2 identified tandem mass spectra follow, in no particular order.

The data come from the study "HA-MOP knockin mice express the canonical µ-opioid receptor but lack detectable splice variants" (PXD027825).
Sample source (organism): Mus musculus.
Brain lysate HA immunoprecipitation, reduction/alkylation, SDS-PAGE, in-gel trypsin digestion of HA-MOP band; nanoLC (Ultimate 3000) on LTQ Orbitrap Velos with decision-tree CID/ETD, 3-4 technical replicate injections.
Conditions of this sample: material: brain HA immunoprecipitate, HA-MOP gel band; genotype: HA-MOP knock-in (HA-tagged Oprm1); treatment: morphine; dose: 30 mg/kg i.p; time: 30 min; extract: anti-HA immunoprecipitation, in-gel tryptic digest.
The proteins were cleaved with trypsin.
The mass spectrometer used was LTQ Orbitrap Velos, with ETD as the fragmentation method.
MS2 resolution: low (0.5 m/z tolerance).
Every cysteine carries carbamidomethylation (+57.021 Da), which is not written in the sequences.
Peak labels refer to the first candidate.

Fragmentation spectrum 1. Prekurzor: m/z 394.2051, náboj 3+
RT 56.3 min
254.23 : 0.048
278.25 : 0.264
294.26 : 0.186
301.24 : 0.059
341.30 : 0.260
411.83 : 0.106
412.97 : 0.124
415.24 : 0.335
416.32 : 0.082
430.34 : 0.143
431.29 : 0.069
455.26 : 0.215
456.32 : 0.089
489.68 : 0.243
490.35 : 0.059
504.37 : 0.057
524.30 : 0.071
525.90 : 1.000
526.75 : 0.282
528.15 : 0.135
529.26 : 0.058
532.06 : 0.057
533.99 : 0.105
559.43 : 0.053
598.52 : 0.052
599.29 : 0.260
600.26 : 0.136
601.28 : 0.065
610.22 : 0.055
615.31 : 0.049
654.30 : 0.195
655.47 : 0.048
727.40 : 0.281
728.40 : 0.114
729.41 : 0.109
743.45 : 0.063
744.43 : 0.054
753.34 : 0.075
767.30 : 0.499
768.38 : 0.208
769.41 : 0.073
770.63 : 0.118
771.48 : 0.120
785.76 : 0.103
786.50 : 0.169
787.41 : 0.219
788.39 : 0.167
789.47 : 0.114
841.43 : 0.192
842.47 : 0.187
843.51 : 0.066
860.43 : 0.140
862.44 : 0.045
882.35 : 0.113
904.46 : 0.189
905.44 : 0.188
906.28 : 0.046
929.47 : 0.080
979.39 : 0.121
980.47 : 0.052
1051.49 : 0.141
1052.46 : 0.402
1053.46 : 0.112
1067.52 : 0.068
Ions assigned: z2+ at 278.25, c2+ at 341.30, z3+ at 415.24, c3+ at 455.26, z8++ at 489.68, c8++ at 525.90, z5+ at 599.29, c5+ at 654.30, z6+ at 727.40, c6+ at 767.30, z7+ at 841.43, c7+ at 904.46, c8+ at 1051.49
Leading candidate: WHNQALHFK
Confidence: 99%
Observed mass: 1179.593 Da

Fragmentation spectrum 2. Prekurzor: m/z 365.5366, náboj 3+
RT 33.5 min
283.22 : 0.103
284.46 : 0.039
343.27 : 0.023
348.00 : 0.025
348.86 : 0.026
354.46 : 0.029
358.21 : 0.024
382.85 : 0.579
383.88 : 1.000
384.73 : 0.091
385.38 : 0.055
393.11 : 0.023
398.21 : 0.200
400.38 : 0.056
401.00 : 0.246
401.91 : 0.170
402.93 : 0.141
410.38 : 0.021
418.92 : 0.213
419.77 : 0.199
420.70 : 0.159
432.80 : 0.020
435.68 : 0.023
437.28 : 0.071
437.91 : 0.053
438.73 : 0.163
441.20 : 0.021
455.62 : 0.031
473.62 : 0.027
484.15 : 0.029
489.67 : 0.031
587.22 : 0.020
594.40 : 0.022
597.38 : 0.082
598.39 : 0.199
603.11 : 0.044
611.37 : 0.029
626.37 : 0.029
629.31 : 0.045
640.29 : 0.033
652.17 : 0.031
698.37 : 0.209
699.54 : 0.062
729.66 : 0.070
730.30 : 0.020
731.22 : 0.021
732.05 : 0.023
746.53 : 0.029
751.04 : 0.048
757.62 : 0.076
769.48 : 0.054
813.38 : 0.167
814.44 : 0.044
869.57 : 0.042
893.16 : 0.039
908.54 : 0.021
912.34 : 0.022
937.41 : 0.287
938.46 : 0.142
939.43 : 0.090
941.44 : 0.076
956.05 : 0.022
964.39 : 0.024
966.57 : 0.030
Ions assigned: c2+ at 283.22, c3+ at 398.21, z5+ at 597.38, c5+ at 598.39, z6+ at 698.37, z7+ at 813.38, c8+ at 937.41, z8+ at 941.44
Leading candidate: HKDTVLPER
Confidence: 99%
Observed mass: 1093.588 Da